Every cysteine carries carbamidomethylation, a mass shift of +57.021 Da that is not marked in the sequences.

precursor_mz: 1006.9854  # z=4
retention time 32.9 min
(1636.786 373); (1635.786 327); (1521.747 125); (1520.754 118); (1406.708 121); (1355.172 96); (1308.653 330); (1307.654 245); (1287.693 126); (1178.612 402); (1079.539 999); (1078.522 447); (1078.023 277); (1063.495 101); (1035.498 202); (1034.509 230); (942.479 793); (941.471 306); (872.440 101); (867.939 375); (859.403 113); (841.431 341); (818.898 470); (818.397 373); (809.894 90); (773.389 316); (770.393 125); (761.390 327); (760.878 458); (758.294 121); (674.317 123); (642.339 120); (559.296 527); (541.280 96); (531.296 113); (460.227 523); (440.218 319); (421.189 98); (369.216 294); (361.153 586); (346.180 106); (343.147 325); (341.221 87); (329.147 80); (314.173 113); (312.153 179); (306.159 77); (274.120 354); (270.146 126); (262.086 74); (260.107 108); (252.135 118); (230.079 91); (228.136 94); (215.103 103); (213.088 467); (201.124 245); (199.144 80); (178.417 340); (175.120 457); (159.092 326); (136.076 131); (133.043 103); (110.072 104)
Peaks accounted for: [(110.072, "immonium H"), (133.043, "immonium C(cam)"), (159.092, "immonium W"), (175.120, "y1"), (199.144, "internal VV"), (201.124, "b2"), (213.088, "internal DP"), (215.103, "internal VD"), (228.136, "internal VQ"), (230.079, "internal NN[Deamidated]"), (260.107, "internal CV"), (262.086, "internal TC"), (274.120, "internal SW"), (314.173, "internal VVD"), (329.147, "internal VNN[Deamidated]"), (341.221, "internal VQI"), (343.147, "b3-H2O"), (361.153, "b3"), (421.189, "internal SWF"), (440.218, "internal PDVQ"), (460.227, "b4"), (531.296, "a5"), (541.280, "y4"), (559.296, "b5"), (642.339, "y5"), (770.393, "y6"), (773.389, "b7"), (809.894, "y14-NH3^2"), (818.397, "y14^2"), (818.898, "y14^2 isotope"), (841.431, "y7"), (859.403, "y15-NH3^2"), (867.939, "y15^2"), (941.471, "y16^2"), (942.479, "y8"), (1034.509, "y17^2"), (1078.023, "y18^2"), (1078.522, "y18^2 isotope"), (1079.539, "y9"), (1178.612, "y10"), (1307.654, "y11"), (1308.653, "y11 isotope"), (1406.708, "y12"), (1521.747, "y13"), (1635.786, "y14"), (1636.786, "y14 isotope")]
Suggested sequence: VTCVVVDVSEDDPDVQISWFVNN[Deamidated]VEVHTAQTQTHR (tentative, 60%); or VTCVVVDVSEDDPDVQISWFVN[Deamidated]NVEVHTAQTQTHR (doubtful, 35%)
The fragments leave the site open.

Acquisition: Protease used: trypsin. MS/MS on Orbitrap Fusion Lumos, fragmentation by HCD.